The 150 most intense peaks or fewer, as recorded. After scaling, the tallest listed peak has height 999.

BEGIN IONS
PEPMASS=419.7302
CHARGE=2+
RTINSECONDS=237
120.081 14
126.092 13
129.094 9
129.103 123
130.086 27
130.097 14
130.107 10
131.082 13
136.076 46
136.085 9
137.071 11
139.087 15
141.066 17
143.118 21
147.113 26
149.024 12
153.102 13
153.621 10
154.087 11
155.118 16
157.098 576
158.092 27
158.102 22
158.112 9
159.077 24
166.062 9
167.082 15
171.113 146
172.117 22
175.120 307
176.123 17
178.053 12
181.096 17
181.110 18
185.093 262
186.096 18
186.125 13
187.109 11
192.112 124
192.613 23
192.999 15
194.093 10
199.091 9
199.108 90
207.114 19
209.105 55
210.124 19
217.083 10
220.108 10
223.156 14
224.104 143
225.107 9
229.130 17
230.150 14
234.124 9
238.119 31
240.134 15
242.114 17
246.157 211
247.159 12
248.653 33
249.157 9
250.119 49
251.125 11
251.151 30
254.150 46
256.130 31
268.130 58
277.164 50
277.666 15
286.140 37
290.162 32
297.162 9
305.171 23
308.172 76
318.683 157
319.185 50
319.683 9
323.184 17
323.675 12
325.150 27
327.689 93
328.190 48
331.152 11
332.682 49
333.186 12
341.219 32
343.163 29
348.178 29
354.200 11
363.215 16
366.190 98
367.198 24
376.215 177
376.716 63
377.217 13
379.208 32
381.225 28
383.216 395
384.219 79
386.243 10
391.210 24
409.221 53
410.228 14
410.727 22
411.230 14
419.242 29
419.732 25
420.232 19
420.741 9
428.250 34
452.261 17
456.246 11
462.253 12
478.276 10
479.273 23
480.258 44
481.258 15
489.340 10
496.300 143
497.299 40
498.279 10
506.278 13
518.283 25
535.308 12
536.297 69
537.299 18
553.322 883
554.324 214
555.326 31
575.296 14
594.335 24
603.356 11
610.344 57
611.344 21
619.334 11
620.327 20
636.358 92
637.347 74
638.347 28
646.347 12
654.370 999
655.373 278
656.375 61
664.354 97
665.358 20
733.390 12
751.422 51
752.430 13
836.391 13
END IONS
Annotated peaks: 175.120 is y(1)+ +R, 246.157 is y(2)+ +A, 383.216 is y(3)+ +H, 496.300 is y(4)+ +L, 248.653 is y(4)++, 553.322 is y(5)+ +G, 277.164 is y(5)++, 654.370 is y(6)+ +T, 327.689 is y(6)++, 751.422 is y(7)+ +P, 376.215 is y(7)++, 185.093 is b(2)+ +SP, 286.140 is b(3)+ +T, 343.163 is b(4)+ +G, 456.246 is b(5)+ +L, 158.092 is y(1)-NH3+, 229.130 is y(2)-NH3+, 366.190 is y(3)-NH3+, 479.273 is y(4)-NH3+, 536.297 is y(5)-NH3+, 636.358 is y(6)-H2O+, 637.347 is y(6)-NH3+, 318.683 is y(6)-H2O++, 167.082 is b(2)-H2O+, 268.130 is b(3)-H2O+, 325.150 is b(4)-H2O+, 575.296 is b(6)-H2O+, 157.098 is a(2)+, 428.250 is a(5)+, 410.727 is p-H2O++, 419.732 is p++, 131.082 is int TG-CO, 141.066 is int TG-H2O, 143.118 is int GL-CO, 159.077 is int TG, 171.113 is int GL, 181.096 is int PT-H2O, 181.110 is int HA-CO, 199.108 is int PT, 209.105 is int HA, 223.156 is int LH-CO, 238.119 is int PTG-H2O, 251.151 is int LH, 256.130 is int PTG, 308.172 is int GLH, 379.208 is int GLHA, 409.221 is int TGLH, 158.102 is a(2)+ 13C, 172.117 is int GL 13C, 176.123 is y(1)+ 13C, 186.096 is b(2)+ 13C, 247.159 is y(2)+ 13C, 249.157 is y(4)++ 13C, 277.666 is y(5)++ 13C, 319.185 is y(6)-H2O++ 13C, 328.190 is y(6)++ 13C, 376.716 is y(7)++ 13C, 377.217 is y(7)++ 13C2, 384.219 is y(3)+ 13C, 410.228 is int TGLH 13C, 411.230 is p-H2O++ 13C, 420.232 is p++ 13C, 497.299 is y(4)+ 13C, 537.299 is y(5)-NH3+ 13C, 554.324 is y(5)+ 13C, 555.326 is y(5)+ 13C2, 638.347 is y(6)-NH3+ 13C, 655.373 is y(6)+ 13C, 656.375 is y(6)+ 13C2, 752.430 is y(7)+ 13C
Proposed peptide: SPTGLHAR (90%)
Monoisotopic mass: 837.4457 Da; Intensity explained: 79%; Backbone bonds with an ion: 7 of 7; Observed mass: 837.446 Da

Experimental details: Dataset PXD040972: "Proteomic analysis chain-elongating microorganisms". Recorded for this sample: organism: Clostridium kluyveri-dominated enrichment culture; material: cell pellet; medium: mineral medium. Protein digestion was performed with trypsin. Instrument: Q Exactive, HCD.